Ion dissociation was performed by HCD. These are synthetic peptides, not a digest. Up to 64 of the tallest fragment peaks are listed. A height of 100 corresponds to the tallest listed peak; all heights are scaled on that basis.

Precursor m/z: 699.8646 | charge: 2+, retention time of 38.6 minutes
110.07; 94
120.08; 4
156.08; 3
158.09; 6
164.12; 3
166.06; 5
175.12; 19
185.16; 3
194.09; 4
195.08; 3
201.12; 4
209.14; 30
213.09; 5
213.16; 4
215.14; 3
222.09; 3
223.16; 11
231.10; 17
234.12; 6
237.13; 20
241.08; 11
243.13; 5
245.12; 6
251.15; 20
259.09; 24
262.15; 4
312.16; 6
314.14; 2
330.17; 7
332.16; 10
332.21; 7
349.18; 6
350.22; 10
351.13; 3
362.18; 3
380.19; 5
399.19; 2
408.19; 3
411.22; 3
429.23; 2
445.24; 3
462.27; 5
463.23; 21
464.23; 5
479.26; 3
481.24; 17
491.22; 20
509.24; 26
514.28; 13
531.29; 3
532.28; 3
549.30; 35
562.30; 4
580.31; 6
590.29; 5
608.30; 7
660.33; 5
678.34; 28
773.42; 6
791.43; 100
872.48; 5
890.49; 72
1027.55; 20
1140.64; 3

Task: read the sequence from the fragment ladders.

Precursor neutral mass is 1397.715 Da (m/z 699.8646, charge state 2+).

y ions: C-terminus first, starting mass water plus a proton (19.018):
y1 175.12: +156.10 = R
y2 262.15: +87.03 = S
y3 349.18: +87.03 = S
y4 462.27: +113.09 = L/I
y5 549.30: +87.03 = S
y6 678.34: +129.04 = E
y7 791.43: +113.09 = L/I
y8 890.49: +99.06 = V
y9 1027.55: +137.06 = H
y10 1140.64: +113.09 = L/I
MH+ minus the last y ion: 258.08 = possibly E + E

Beginning at a proton (1.007), read the b ions from the N-terminus:
b2 259.09: +258.08 = possibly E + E
b4 509.24: +250.15 = perhaps H + L/I (order unknown)
b5 608.30: +99.06 = V

From these steps alone: (258.08 Da)LHVLESLSSR. Leu and Ile weigh the same, so both are written L.

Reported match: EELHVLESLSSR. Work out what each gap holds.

EE accounts for the 258.08 gap (calc. 258.085).
Whole peptide: calculated 1397.715 Da, measured 1397.715.

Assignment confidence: 0.99
Peak labels: 175.12 y(1), 262.15 y(2), 349.18 y(3), 462.27 y(4), 549.30 y(5), 678.34 y(6), 791.43 y(7), 890.49 y(8), 1027.55 y(9), 514.28 y(9)++, 1140.64 y(10), 259.09 b(2), 509.24 b(4), 608.30 b(5), 158.09 y(1)-NH3, 245.12 y(2)-NH3, 332.16 y(3)-NH3, 445.24 y(4)-NH3, 531.29 y(5)-H2O, 532.28 y(5)-NH3, 660.33 y(6)-H2O, 773.42 y(7)-H2O, 872.48 y(8)-H2O, 241.08 b(2)-H2O, 491.22 b(4)-H2O, 590.29 b(5)-H2O, 231.10 a(2), 481.24 a(4), 580.31 a(5), 185.16 VL-CO internal, 201.12 SL internal, 209.14 HV-CO internal, 213.16 VL internal, 215.14 EL-CO internal, 223.16 LH-CO internal, 237.13 HV internal, 243.13 EL internal, 251.15 LH internal, 312.16 LES-H2O internal, 330.17 LES internal, 350.22 LHV internal, 362.18 ELH-H2O internal, 380.19 ELH internal, 429.23 VLES internal, 479.26 ELHV internal, 110.07 imm. H